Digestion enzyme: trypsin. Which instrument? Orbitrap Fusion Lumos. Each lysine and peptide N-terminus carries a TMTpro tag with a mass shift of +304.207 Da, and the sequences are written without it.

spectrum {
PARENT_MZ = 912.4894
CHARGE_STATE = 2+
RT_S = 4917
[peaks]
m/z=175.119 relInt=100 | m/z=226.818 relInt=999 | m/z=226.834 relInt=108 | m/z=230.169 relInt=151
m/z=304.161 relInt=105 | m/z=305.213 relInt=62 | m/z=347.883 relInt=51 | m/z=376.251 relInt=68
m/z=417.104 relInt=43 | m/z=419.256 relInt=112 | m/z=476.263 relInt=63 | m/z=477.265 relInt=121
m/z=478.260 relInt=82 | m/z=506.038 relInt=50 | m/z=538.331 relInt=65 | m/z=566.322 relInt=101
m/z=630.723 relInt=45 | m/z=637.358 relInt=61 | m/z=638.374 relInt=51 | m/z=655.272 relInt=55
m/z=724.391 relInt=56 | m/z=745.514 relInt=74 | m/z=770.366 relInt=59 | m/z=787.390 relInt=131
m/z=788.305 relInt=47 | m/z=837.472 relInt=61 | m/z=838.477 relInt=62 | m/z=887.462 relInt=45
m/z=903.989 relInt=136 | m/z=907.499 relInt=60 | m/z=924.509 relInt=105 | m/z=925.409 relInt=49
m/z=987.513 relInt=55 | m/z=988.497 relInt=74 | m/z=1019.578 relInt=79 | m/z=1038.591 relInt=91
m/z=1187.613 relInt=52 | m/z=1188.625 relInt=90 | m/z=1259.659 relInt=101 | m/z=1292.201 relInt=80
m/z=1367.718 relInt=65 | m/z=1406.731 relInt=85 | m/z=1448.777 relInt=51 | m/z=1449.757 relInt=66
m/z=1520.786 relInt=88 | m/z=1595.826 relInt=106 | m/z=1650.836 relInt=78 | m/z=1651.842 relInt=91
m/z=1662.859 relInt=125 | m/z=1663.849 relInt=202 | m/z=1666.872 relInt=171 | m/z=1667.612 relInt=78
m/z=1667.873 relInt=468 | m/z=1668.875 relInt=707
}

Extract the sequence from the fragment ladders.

The precursor sits at m/z 912.4894 with charge 2+, so the neutral mass is 1822.964 Da.

From a start of water plus a proton (19.018), the y ions read from the C-terminal end:
y1 175.119: +156.101 = R
y2 304.161: +129.042 = E
y 787.390: +483.229 = a gap, not read here
y 987.513: +200.123 = a mass that would fit L/I + S, or T + V
y 1187.613: +200.100 = a mass that would fit L/I + S, or T + V
Last y ion to whole peptide (MH+): 636.36 = a gap, not read here

b series, N-terminal residue first, counted from a proton (1.007):
b1 419.256: +418.249 = N with the terminal +304.21
b2 566.322: +147.066 = F
b3 637.358: +71.036 = A
b4 724.391: +87.033 = S
b5 837.472: +113.081 = L/I
b6 924.509: +87.037 = S

b 924.509 plus y 787.390 differs from the neutral mass plus two protons by 113.08 = L/I

Partial sequence: NFASLSL[gap 483.229]ER. Leu and Ile weigh the same, so both are written L.

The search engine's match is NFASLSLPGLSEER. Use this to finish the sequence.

- PGLSE: calculated 483.233, observed 483.229
The peptide's calculated mass is 1822.975 Da.

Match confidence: fairly confident
Ions assigned:
m/z 175.12: y1
m/z 304.16: y2
m/z 787.39: y7
m/z 987.51: y9
m/z 1187.61: y11
m/z 419.26: b1
m/z 566.32: b2
m/z 637.36: b3
m/z 724.39: b4
m/z 837.47: b5
m/z 924.51: b6
m/z 770.37: y7-NH3
m/z 1019.58: b7-H2O
m/z 538.33: a2
m/z 903.99: prec-NH3^2
m/z 305.21: tag ion
m/z 838.48: b5 M+1